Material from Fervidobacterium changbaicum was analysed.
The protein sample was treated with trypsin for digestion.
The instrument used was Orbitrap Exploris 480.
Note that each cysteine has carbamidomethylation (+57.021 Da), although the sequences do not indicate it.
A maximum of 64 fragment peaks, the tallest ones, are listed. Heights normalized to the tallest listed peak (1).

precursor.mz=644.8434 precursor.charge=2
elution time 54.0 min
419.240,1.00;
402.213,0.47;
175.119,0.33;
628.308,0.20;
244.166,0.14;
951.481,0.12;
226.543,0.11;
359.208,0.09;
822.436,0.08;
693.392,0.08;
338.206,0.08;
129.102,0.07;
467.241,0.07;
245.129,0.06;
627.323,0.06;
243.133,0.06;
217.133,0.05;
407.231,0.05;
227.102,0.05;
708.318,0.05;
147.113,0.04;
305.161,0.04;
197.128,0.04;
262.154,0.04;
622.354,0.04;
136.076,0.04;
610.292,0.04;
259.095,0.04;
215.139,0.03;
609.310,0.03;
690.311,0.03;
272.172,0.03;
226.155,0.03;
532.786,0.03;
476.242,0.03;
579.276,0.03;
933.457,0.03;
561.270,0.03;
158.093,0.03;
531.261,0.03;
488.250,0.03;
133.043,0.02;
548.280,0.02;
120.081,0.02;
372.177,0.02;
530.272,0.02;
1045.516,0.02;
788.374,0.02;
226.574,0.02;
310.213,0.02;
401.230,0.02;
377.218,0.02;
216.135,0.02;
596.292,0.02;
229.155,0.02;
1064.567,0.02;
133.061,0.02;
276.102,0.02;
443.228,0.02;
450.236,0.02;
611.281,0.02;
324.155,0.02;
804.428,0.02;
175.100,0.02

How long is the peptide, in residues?
11 residues in total.

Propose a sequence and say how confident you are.
* [Gln->pyro-Glu]-QIIEEASKYPK [99%]

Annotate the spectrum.
147.113  y1
244.166  y2
407.231  y3
622.354  y5
693.392  y6
822.436  y7
951.481  y8
476.242  y8²⁺
1064.567  y9
532.786  y9²⁺
338.206  b3
596.292  b5
1045.516  b9
129.102  y1-H2O
226.155  y2-H2O
804.428  y7-H2O
933.457  y8-H2O
467.241  y8-H2O²⁺
579.276  b5-NH3
197.128  a2
310.213  a3
372.177  IEE internal
450.236  ASKY internal
136.076  imm Y

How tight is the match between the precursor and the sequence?
Compared with the calculated m/z (644.8428), the error amounts to +0.9 ppm.